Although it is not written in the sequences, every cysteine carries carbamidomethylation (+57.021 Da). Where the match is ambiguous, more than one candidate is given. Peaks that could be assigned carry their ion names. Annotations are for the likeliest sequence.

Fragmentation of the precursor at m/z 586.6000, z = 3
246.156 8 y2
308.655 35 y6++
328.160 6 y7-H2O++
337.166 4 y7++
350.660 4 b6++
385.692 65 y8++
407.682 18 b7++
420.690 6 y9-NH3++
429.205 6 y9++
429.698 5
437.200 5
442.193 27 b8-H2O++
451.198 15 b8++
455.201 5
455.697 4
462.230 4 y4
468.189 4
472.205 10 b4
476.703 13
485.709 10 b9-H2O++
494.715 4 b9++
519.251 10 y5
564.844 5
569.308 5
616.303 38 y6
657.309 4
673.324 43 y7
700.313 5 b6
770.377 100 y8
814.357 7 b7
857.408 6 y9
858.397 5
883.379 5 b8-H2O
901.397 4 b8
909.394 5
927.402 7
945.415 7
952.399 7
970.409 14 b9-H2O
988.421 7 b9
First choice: (+43.01)-GPHHLDNSSPGPGSEAR
Conf.: 99%
Runners-up: nothing close
Calculated mass: 1756.7877 Da; Precursor mass error: -5.4 ppm; Intensity explained: 85%; From protein: Ataxin-2-like protein (ATXN2L, Q8WWM7)

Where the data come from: The sample was sourced from Homo sapiens. Sample details: strain: BT-474; material: cultured breast cancer cells; extract: full proteome, hydrophilic strong anion exchange fractionation; fraction: 7. Enzyme: trypsin. For these spectra the fragmentation method was HCD.